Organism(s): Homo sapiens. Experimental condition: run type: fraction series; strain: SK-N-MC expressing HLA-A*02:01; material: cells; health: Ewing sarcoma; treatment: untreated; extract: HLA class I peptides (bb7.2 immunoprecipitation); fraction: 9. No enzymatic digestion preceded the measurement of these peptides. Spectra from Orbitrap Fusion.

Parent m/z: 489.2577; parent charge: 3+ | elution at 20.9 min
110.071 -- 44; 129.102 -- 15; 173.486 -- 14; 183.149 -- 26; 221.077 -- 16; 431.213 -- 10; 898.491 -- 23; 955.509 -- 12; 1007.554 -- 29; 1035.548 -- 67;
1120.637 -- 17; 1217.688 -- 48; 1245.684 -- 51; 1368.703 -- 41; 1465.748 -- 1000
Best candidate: PPKTHVTHHPISD
Match probability: 0.45
Close rivals: PPKTHVTHHPLSD, 0.45
Mass alone cannot separate the I and L versions.
Observed mass: 1464.751 Da
Assignments under the best match: 110.071 immonium H | 221.077 y2 | 431.213 y4 | 898.491 b8 | 1007.554 a9 | 1035.548 b9 | 1217.688 a11 | 1245.684 b11 | 1368.703 y12 | 1465.748 p